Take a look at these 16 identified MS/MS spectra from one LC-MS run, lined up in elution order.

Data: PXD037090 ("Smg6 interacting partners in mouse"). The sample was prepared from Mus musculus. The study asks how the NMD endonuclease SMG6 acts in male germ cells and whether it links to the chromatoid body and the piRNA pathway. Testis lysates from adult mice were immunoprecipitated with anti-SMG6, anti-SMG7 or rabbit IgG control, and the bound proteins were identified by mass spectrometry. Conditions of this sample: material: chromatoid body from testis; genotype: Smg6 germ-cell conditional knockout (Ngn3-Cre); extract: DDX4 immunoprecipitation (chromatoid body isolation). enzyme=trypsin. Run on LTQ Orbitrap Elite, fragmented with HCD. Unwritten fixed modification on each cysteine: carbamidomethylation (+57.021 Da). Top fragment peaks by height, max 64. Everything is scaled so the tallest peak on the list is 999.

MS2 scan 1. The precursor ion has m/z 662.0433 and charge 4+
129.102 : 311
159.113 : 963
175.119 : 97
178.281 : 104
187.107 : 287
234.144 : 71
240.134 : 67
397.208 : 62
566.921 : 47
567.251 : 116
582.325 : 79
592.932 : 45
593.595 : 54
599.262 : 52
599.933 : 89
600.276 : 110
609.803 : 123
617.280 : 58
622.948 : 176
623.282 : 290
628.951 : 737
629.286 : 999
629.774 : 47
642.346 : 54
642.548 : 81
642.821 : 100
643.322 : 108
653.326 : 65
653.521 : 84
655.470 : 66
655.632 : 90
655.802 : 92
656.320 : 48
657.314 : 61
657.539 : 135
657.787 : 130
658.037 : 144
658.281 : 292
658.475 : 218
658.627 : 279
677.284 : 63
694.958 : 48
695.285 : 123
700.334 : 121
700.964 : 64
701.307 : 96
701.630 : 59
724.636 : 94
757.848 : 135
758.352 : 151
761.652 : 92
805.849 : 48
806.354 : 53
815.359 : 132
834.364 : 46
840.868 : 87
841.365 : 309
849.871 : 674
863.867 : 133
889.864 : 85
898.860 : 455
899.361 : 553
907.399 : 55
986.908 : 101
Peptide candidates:
- ERELEECQRNHEGHEDDGHIR (confidence 0.90)
Peak annotations: y1 = 175.119 | y14+++ = 567.251 | y20++++ = 629.774 | b5 = 657.314 | prec-H2O++++ = 657.539 | prec-NH3++++ = 657.787 | prec-NH3++++ isotope = 658.037 | b12++ = 805.849 | b12++ isotope = 806.354 | b13++ = 834.364 | y7 = 841.365

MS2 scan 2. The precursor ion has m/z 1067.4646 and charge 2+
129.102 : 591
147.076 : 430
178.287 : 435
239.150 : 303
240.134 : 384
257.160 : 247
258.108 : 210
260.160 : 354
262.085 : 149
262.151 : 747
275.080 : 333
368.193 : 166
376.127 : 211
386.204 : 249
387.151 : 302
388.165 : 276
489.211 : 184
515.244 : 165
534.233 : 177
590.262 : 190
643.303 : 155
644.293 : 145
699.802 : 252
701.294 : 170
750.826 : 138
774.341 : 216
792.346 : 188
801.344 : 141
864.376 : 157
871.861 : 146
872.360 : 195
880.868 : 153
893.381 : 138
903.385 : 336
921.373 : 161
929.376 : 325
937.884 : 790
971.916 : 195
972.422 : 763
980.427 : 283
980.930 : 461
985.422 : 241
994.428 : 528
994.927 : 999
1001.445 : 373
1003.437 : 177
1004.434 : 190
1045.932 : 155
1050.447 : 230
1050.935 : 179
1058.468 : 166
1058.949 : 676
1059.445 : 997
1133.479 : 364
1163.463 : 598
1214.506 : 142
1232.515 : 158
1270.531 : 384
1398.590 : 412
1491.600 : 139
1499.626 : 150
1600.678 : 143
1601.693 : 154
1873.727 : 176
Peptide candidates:
- KQEEQMETEHQTTCNLQ (confidence 0.99)
Peak annotations: y1 = 147.076 | b2-H2O = 239.150 | b2-NH3 = 240.134 | b2 = 257.160 | QE internal = 258.108 | y2 = 260.160 | TC internal = 262.085 | CN internal = 275.080 | b3-H2O = 368.193 | TCN internal = 376.127 | b3 = 386.204 | QEE internal = 387.151 | CNL internal = 388.165 | TCNL internal = 489.211 | b4 = 515.244 | y4 = 534.233 | b5 = 643.303 | b11++ = 699.802 | b6 = 774.341 | y13-H2O++ = 801.344 | y7 = 864.376 | b14-H2O++ = 871.861 | b14-NH3++ = 872.360 | b14++ = 880.868 | b7 = 903.385 | b15-NH3++ = 929.376 | b15++ = 937.884 | b16-H2O++ = 985.422 | b16++ = 994.428 | b16++ isotope = 994.927 | y8 = 1001.445 | b8 = 1004.434 | prec-H2O++ = 1058.468 | prec-NH3++ = 1058.949 | prec-NH3++ isotope = 1059.445 | b9 = 1133.479 | y10-NH3 = 1214.506 | b10 = 1270.531 | b11 = 1398.590 | y12 = 1491.600 | b12 = 1499.626 | b13 = 1600.678 | b13 isotope = 1601.693

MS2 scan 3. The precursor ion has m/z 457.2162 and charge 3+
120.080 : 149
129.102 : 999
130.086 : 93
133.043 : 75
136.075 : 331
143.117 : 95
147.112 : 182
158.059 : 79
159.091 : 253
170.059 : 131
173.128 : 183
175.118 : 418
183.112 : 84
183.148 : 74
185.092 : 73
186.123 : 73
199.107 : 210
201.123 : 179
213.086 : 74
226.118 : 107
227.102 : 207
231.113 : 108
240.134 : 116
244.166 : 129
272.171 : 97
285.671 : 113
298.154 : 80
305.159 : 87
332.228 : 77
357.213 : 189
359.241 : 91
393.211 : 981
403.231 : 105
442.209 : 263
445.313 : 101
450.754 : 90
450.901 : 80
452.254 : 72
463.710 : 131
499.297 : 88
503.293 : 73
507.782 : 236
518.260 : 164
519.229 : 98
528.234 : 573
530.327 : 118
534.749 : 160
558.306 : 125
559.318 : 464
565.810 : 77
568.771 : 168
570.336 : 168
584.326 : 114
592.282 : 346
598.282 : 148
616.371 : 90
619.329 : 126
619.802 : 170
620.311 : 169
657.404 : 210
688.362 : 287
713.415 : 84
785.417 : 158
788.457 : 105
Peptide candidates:
- WKEMADRYDR (confidence 0.90)
Peak annotations: imm(Y) = 136.075 | imm(W) = 159.091 | y1 = 175.118 | b2-NH3 = 298.154 | y4++ = 305.159 | y7++ = 463.710 | y8-H2O++ = 519.229 | y8++ = 528.234 | y9++ = 592.282

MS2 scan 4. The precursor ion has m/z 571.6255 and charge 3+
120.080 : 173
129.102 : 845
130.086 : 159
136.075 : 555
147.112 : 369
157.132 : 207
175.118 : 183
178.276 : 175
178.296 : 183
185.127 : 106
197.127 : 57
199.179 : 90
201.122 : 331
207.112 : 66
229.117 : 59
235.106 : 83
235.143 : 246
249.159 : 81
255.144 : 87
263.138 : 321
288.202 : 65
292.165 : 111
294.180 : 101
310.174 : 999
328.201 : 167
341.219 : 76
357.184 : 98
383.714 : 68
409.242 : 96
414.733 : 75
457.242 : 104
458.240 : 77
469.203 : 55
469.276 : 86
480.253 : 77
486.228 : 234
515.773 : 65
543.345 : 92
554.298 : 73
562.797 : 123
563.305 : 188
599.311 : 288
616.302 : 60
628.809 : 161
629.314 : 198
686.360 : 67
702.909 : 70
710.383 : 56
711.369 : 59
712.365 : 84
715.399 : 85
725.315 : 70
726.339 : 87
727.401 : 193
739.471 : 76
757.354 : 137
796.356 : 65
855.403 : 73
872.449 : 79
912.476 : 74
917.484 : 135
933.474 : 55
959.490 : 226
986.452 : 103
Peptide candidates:
- RAEELKTQANDYFK (confidence 0.99)
Peak annotations: imm(F) = 120.080 | y1-H2O = 129.102 | y1-NH3 = 130.086 | imm(Y) = 136.075 | y1 = 147.112 | b4-NH3++ = 235.106 | y2 = 294.180 | b3 = 357.184 | b7++ = 414.733 | y3 = 457.242 | b4-NH3 = 469.203 | b4 = 486.228 | b10-NH3++ = 562.797 | b5 = 599.311 | b11++ = 628.809 | b11++ isotope = 629.314 | b6-NH3 = 710.383 | b6 = 727.401 | y6 = 757.354 | y8 = 986.452

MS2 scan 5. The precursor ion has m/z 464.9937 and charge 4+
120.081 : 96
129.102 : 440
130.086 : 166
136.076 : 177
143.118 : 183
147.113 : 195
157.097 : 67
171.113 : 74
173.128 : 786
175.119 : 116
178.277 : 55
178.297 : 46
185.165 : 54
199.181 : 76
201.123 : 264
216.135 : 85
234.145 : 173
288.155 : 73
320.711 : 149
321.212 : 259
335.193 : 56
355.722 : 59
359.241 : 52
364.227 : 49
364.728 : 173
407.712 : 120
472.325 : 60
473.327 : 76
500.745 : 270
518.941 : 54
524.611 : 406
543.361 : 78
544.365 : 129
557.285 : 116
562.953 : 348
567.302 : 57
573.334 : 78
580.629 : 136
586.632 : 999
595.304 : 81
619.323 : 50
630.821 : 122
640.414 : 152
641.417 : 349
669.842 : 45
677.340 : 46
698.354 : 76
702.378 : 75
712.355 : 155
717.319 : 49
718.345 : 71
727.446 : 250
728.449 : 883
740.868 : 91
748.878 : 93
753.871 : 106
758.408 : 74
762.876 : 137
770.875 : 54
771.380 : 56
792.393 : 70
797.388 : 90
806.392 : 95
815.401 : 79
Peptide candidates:
- VADGTVRREDIFYTSK (confidence 0.90)
Peak annotations: imm(F) = 120.081 | y1-H2O = 129.102 | y1-NH3 = 130.086 | imm(Y) = 136.076 | a2 = 143.118 | y1 = 147.113 | b2 = 171.113 | y2-H2O = 216.135 | y2 = 234.145 | y3 = 335.193 | y13+++ = 524.611 | y14+++ = 562.953 | y15+++ = 586.632 | y6 = 758.408
Likely co-fragmented peptide: TVSPALIAR, charge 2, m/z 464.29; its peaks: y1 = 175.119 | b2 = 201.123 | b3 = 288.155 | y3 = 359.241 | y4 = 472.325 | y5 = 543.361 | y6 = 640.414 | y7 = 727.446

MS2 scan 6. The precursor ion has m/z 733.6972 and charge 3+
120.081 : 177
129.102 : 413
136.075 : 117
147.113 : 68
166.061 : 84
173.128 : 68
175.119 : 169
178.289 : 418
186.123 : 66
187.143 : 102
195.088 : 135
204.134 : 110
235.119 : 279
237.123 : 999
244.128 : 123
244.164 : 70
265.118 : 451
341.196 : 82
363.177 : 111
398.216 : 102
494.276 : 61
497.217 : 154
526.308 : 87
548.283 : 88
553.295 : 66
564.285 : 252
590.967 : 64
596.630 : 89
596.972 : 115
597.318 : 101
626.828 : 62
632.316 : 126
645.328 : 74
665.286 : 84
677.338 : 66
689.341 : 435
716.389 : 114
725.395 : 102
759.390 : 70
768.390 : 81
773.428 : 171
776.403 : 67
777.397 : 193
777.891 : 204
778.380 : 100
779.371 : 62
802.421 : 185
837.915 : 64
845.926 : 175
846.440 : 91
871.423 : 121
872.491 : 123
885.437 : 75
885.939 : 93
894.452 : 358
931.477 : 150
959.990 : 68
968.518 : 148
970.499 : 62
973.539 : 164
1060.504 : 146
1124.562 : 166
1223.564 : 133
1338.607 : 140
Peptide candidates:
- TYFPHFDVSHGSAQVKGHGK (confidence 0.99)
Peak annotations: imm(F) = 120.081 | y1-H2O = 129.102 | imm(Y) = 136.075 | y1 = 147.113 | y2-H2O = 186.123 | y2 = 204.134 | a2 = 237.123 | b2 = 265.118 | y3 = 341.196 | y4 = 398.216 | PHFD internal = 497.217 | y5 = 526.308 | y11++ = 553.295 | y15-H2O++ = 768.390 | y15++ = 777.397 | y16++ = 845.926 | y17-H2O++ = 885.437 | y17-NH3++ = 885.939 | y17++ = 894.452 | y10 = 968.518

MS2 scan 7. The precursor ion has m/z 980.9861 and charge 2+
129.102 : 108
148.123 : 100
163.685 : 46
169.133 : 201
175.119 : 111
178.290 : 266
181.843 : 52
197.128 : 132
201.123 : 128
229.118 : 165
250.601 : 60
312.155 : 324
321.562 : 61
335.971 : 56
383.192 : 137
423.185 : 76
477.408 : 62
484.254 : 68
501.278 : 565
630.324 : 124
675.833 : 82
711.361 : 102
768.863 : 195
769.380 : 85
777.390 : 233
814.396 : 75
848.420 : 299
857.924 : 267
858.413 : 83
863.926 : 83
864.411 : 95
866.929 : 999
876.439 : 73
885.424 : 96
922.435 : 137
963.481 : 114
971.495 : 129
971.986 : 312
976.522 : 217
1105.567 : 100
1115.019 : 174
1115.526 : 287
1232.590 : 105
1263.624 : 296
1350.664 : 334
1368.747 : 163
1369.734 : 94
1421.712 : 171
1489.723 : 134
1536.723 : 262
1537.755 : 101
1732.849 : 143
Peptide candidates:
- VEPVDASGTEKAFEPATGR (confidence 0.99)
Peak annotations: PV-CO internal = 169.133 | y1 = 175.119 | PV internal = 197.128 | a2 = 201.123 | b2 = 229.118 | PVD internal = 312.155 | PVDA internal = 383.192 | y5-NH3 = 484.254 | y5 = 501.278 | y6 = 630.324 | y13++ = 675.833 | y14++ = 711.361 | y15++ = 768.863 | y7 = 777.390 | y8 = 848.420 | y17-H2O++ = 857.924 | y17-NH3++ = 858.413 | y17++ = 866.929 | b18-NH3++ = 885.424 | y18-H2O++ = 922.435 | prec-H2O++ = 971.986 | y9 = 976.522 | y10 = 1105.567 | y12 = 1263.624 | y13 = 1350.664 | y14 = 1421.712 | y15 = 1536.723 | y17 = 1732.849

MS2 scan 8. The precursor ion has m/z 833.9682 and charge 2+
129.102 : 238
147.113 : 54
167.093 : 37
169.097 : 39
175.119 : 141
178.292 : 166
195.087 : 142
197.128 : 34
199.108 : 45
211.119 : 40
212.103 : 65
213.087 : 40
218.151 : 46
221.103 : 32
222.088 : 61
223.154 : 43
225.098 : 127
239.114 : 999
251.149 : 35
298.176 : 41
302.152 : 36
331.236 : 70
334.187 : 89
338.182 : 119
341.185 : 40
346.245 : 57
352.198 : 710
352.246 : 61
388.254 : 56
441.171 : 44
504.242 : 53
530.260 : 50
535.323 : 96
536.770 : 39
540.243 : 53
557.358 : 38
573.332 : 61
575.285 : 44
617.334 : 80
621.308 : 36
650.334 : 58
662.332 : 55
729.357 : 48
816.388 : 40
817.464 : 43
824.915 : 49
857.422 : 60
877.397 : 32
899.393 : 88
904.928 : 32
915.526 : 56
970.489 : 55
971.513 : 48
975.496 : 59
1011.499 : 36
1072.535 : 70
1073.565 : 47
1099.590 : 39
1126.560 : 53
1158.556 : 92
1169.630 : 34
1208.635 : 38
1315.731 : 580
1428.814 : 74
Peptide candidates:
- THLPGFVEQAGALKAK (confidence 0.90)
Peak annotations: y1-H2O = 129.102 | y1 = 147.113 | a2 = 211.119 | y2 = 218.151 | b2-H2O = 221.103 | HL-CO internal = 223.154 | b2 = 239.114 | HL internal = 251.149 | PGF internal = 302.152 | b3-H2O = 334.187 | y3 = 346.245 | b3 = 352.198 | FVEQ internal = 504.242 | PGFVE internal = 530.260 | y9 = 915.526 | y13 = 1315.731 | y14 = 1428.814

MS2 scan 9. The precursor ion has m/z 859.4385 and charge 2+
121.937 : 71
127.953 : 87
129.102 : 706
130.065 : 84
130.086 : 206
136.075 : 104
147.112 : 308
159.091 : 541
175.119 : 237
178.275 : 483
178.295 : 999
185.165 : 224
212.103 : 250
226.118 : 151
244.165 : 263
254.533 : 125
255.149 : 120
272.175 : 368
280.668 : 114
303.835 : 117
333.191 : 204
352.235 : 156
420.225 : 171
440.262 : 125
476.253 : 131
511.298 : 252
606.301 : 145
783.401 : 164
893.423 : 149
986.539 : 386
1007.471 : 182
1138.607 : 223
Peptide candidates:
- KLQNQVNGTEWSWK (confidence 0.90)
Peak annotations: y1-H2O = 129.102 | y1-NH3 = 130.086 | y1 = 147.112 | imm(W) = 159.091 | y2 = 333.191 | b3-H2O = 352.235 | y3 = 420.225 | y4 = 606.301 | y7 = 893.423 | y8 = 1007.471

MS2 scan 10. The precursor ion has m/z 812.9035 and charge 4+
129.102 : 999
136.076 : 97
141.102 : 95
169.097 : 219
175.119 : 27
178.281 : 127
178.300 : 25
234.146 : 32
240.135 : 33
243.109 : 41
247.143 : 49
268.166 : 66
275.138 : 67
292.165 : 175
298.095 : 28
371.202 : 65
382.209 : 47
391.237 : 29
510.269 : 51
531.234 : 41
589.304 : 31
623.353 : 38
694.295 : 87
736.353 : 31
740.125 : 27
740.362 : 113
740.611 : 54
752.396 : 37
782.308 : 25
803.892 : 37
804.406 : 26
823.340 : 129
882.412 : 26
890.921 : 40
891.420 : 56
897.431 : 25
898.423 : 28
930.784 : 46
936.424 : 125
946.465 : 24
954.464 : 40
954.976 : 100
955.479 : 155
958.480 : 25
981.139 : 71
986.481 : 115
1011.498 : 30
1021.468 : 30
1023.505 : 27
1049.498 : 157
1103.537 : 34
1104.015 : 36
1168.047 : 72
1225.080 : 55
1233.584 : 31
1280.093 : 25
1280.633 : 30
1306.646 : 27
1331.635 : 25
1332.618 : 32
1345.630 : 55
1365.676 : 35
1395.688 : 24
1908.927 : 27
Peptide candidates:
- YKPAVNQIECHPYLTQEKLIEYCHSK (confidence 0.99)
Peak annotations: y1-H2O = 129.102 | imm(Y) = 136.076 | y2 = 234.146 | PAV internal = 268.166 | b2-NH3 = 275.138 | b2 = 292.165 | y3 = 371.202 | PAVN internal = 382.209 | PAVNQ internal = 510.269 | y4 = 531.234 | y9++ = 589.304 | PAVNQI internal = 623.353 | y5 = 694.295 | y6 = 823.340 | y21+++ = 897.431 | y7 = 936.424 | y15-NH3++ = 946.465 | y15++ = 954.976 | y15++ isotope = 955.479 | y24+++ = 986.481 | y16++ = 1023.505 | y8 = 1049.498 | y17++ = 1103.537 | y18++ = 1168.047 | y20-NH3++ = 1280.093 | y10 = 1306.646 | y21++ = 1345.630 | y15 = 1908.927

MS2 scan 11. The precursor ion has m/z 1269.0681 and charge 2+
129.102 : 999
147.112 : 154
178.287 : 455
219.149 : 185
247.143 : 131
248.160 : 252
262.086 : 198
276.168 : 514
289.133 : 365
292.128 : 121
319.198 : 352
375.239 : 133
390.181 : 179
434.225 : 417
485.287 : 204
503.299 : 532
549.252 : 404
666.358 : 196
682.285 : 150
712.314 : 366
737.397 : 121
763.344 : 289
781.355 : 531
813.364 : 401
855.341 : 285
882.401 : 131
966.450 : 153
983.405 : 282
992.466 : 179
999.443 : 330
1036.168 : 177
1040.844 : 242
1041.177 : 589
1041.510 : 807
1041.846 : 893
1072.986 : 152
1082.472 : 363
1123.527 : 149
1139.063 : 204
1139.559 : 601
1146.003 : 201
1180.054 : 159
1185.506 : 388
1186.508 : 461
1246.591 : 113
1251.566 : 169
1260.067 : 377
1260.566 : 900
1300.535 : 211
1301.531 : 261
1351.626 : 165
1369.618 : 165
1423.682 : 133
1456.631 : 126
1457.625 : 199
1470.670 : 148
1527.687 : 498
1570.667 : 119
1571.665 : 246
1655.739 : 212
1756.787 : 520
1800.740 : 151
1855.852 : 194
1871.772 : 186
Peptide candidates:
- EYTCKVTQGTTSVVQSFNRGDC (confidence 0.90)
Peak annotations: TCK internal = 390.181 | b5 = 682.285 | b6-H2O = 763.344 | b6 = 781.355 | y7 = 855.341 | b7 = 882.401 | y8 = 983.405 | y18++ = 992.466 | y9 = 1082.472 | b21++ = 1180.054 | b11-H2O = 1251.566 | prec-H2O++ = 1260.067 | prec-NH3++ = 1260.566 | y12-H2O = 1351.626 | y12 = 1369.618 | y13 = 1470.670 | y14 = 1527.687 | y15 = 1655.739 | y16 = 1756.787 | y17 = 1855.852
Likely co-fragmented peptide: VFKQYANDNGVDGEWTYDDATK, charge 2, m/z 1268.57; its peaks: y1 = 147.112 | b2 = 247.143 | y2 = 248.160 | y3 = 319.198 | b3 = 375.239 | y4 = 434.225 | b4 = 503.299 | y5 = 549.252 | b5 = 666.358 | y6 = 712.314 | b6 = 737.397 | y7 = 813.364 | y8 = 999.443 | y10 = 1185.506 | y11 = 1300.535 | y13 = 1456.631 | y14 = 1570.667

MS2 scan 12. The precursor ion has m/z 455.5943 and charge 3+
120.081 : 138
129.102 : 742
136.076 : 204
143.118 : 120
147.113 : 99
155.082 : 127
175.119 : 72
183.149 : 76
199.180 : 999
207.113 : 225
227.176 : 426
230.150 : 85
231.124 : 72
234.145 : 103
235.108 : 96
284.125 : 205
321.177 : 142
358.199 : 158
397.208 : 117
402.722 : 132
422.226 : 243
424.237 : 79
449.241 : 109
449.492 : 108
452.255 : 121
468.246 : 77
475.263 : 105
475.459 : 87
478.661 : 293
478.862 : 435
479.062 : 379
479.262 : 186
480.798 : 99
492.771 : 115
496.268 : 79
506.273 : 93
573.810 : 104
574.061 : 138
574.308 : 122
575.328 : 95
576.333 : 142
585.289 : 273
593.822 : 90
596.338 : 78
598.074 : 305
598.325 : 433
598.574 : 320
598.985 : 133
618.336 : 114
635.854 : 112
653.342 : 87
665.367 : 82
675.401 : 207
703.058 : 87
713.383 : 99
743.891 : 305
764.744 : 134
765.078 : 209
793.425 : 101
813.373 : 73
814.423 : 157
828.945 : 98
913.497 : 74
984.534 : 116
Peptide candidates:
- LPQIVNFRYSK (confidence 0.90)
Peak annotations: imm(F) = 120.081 | y1-H2O = 129.102 | imm(Y) = 136.076 | y1 = 147.113 | a2 = 183.149 | y2 = 234.145 | y3 = 397.208 | y6 = 814.423 | y7 = 913.497

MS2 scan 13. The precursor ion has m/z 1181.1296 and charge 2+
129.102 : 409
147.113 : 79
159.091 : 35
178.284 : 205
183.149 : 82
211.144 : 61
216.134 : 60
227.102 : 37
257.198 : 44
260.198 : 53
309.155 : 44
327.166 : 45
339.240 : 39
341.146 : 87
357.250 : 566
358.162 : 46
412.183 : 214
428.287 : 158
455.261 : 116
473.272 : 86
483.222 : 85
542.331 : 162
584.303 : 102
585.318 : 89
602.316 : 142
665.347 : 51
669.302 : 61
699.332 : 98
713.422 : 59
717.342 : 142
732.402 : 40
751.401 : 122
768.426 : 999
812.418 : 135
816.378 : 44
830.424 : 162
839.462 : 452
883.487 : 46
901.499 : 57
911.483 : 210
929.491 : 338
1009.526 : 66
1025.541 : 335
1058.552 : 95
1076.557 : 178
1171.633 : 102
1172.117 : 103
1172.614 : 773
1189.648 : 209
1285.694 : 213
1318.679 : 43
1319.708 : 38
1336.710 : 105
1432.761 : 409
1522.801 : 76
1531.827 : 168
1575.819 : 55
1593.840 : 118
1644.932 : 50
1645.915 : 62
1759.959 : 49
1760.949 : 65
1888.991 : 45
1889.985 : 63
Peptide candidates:
- ESKKEDLVFIFWAPENAPLK (confidence 0.99)
Peak annotations: y1-H2O = 129.102 | y1 = 147.113 | imm(W) = 159.091 | PL-CO internal = 183.149 | PL internal = 211.144 | SK internal = 216.134 | PE internal = 227.102 | KK internal = 257.198 | y2 = 260.198 | b3-H2O = 327.166 | y3-H2O = 339.240 | PEN internal = 341.146 | y3 = 357.250 | EDL internal = 358.162 | APEN internal = 412.183 | y4 = 428.287 | b4-H2O = 455.261 | b4 = 473.272 | y5 = 542.331 | b5-H2O = 584.303 | b5 = 602.316 | b6-H2O = 699.332 | b6 = 717.342 | y7-NH3 = 751.401 | y7 = 768.426 | b7-H2O = 812.418 | b7 = 830.424 | y8 = 839.462 | a8 = 901.499 | b8-H2O = 911.483 | b8 = 929.491 | y9 = 1025.541 | b9-H2O = 1058.552 | b9 = 1076.557 | b10-H2O = 1171.633 | prec-H2O++ = 1172.117 | y10 = 1172.614 | b10 = 1189.648 | y11 = 1285.694 | b11 = 1336.710 | y12 = 1432.761 | b12 = 1522.801 | y13 = 1531.827 | b13-H2O = 1575.819 | b13 = 1593.840 | y14 = 1644.932 | y15 = 1759.959 | y15 isotope = 1760.949 | y16 = 1888.991 | y16 isotope = 1889.985

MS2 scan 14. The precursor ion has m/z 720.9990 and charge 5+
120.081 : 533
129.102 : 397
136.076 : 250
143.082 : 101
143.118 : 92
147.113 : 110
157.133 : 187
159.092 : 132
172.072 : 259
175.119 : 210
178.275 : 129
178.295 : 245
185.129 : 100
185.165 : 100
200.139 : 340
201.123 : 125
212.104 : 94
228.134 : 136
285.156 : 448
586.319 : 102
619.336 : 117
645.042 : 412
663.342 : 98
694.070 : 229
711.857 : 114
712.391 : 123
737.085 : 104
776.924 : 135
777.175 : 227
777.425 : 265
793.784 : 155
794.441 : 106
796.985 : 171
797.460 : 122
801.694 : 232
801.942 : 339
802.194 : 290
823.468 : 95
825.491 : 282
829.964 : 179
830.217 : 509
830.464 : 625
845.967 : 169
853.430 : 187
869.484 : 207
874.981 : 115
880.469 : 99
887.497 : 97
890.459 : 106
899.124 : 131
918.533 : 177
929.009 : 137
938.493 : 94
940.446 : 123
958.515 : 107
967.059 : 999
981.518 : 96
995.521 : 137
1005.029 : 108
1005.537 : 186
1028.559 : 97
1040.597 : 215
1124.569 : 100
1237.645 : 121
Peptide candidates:
- NGLLVIRDDPEGLEFPWGPKPFREVIAGPLLR (confidence 0.90)
Peak annotations: imm(F) = 120.081 | imm(W) = 159.092 | b2 = 172.072 | y1 = 175.119 | b3 = 285.156 | y17+++ = 645.042 | y18+++ = 694.070 | y19+++ = 737.085 | y21+++ = 793.784 | y14++ = 796.985 | y15++ = 825.491 | y16++ = 918.533 | y17++ = 967.059 | y18++ = 1040.597

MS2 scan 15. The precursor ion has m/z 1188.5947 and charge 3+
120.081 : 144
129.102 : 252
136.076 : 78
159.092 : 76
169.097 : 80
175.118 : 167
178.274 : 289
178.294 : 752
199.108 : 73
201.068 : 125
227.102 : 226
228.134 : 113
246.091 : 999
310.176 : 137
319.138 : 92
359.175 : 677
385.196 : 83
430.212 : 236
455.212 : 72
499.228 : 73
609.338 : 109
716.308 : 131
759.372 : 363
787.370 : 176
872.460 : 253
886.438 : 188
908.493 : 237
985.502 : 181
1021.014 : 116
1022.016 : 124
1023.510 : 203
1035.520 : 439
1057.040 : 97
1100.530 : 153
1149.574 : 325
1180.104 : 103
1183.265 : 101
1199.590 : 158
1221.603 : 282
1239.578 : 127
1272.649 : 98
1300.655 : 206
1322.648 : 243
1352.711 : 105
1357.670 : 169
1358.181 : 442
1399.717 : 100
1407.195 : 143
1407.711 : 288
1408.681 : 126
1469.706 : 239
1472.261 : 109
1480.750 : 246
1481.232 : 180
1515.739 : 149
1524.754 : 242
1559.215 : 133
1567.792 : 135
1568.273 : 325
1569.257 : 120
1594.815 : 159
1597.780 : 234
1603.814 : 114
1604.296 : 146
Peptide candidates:
- MNLASSFVNGFVNAAFGQDKLLTDDGNKWLYK (confidence 0.90)
Peak annotations: imm(F) = 120.081 | y1-H2O = 129.102 | imm(Y) = 136.076 | imm(W) = 159.092 | b2 = 246.091 | y2 = 310.176 | NGF internal = 319.138 | b3 = 359.175 | b4 = 430.212 | b5-H2O = 499.228 | y4 = 609.338 | y7 = 908.493 | y17++ = 1021.014 | y8 = 1023.510 | y10-H2O = 1221.603 | y10 = 1239.578 | y23++ = 1300.655 | y11 = 1352.711 | y24++ = 1357.670 | y24++ isotope = 1358.181 | y25++ = 1407.195 | b28-NH3++ = 1469.706 | y26-NH3++ = 1472.261 | y26++ = 1480.750 | y27-NH3++ = 1515.739 | y28++ = 1567.792 | y29-NH3++ = 1594.815
Likely co-fragmented peptide: TPEVTCVVVDVSQDDPEVQFTWYINNEQVR, charge 3, m/z 1189.56; its peaks: y1 = 175.118 | b2 = 199.108 | y6 = 759.372 | y7 = 872.460 | b8 = 886.438 | b9 = 985.502 | y8 = 1035.520 | b10 = 1100.530 | b11 = 1199.590 | y10 = 1322.648 | y12 = 1597.780

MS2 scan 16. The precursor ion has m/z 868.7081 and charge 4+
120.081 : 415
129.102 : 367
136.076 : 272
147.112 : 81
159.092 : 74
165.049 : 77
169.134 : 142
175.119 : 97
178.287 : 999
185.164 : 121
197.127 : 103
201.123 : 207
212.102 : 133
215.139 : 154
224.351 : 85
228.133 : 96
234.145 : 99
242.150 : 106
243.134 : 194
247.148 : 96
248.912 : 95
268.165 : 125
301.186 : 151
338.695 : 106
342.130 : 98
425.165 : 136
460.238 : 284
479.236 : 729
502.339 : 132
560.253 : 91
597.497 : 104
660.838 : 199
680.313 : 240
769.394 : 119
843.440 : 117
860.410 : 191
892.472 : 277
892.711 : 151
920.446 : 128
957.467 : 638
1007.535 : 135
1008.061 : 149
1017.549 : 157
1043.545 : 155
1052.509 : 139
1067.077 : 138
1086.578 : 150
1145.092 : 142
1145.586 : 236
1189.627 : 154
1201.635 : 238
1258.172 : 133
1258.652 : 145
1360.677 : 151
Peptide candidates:
- IETELRDICNDVLSLLEKFLIPNASQPESK (confidence 0.90)
Peak annotations: imm(F) = 120.081 | y1-H2O = 129.102 | y1 = 147.112 | a2 = 215.139 | y2 = 234.145 | b2 = 243.134 | y4 = 460.238 | y9++ = 479.236 | KFLI internal = 502.339 | b11++ = 680.313 | y8 = 860.410 | y9 = 957.467 | y27+++ = 1043.545 | b19++ = 1145.092 | b19++ isotope = 1145.586 | b20++ = 1201.635 | b21++ = 1258.172